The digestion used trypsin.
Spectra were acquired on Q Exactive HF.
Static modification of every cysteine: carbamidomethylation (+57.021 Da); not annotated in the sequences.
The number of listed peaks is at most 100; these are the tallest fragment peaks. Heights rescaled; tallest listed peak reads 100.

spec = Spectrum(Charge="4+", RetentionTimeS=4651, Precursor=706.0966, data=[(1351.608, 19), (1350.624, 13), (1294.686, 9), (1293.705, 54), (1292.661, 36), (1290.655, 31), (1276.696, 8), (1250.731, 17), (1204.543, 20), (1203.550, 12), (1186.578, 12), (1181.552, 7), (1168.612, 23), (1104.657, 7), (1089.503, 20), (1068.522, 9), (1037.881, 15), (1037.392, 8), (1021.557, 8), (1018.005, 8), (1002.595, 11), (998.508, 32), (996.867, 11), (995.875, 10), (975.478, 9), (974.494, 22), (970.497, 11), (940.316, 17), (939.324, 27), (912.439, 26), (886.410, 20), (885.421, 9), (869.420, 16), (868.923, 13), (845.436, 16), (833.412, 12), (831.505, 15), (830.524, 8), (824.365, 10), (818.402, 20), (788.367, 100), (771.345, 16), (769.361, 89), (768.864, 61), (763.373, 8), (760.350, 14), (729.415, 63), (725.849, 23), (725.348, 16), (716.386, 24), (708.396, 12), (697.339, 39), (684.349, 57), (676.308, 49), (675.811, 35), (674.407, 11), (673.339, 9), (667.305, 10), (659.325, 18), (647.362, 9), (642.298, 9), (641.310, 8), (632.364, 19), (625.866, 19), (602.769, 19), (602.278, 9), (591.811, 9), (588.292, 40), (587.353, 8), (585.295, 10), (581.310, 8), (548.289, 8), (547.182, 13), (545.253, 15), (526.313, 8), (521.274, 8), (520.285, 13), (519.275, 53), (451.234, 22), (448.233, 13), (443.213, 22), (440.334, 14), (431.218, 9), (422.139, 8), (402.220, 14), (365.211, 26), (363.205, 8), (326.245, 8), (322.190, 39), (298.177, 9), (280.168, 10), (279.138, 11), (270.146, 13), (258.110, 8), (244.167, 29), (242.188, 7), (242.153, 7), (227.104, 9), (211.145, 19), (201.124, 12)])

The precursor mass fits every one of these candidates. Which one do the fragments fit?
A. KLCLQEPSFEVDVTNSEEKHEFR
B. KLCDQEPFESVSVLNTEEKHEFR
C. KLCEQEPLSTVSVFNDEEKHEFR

Choice C (KLCEQEPLSTVSVFNDEEKHEFR). The number of matched b and y ions is 7 for A, 9 for B and 24 for C.

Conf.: almost certain
Identified fragments: 242.188 (b2), 280.168 (int(PLS-18)), 298.177 (int(PLS)), 322.190 (y2), 402.220 (b3), 443.213 (b7^2), 451.234 (y3), 545.253 (y8^2), 547.182 (int(CEQE)), 588.292 (y4), 602.278 (y9^2), 641.310 (b5-18), 642.298 (b5-17), 659.325 (b5), 667.305 (y10-17^2), 675.811 (y10^2), 676.308 (y10^2 iso1), 716.386 (y5), 725.348 (y11^2), 725.849 (y11^2 iso1), 760.350 (y12-17^2), 768.864 (y12^2), 769.361 (y12^2 iso1), 771.345 (b6-17), 788.367 (b6), 818.402 (y13^2), 845.436 (y6), 868.923 (y14^2), 869.420 (y14^2 iso1), 885.421 (b7), 912.439 (y15^2), 998.508 (b8), 1068.522 (b9-17), 1089.503 (y8), 1186.578 (b10), 1203.550 (y9), 1350.624 (y10)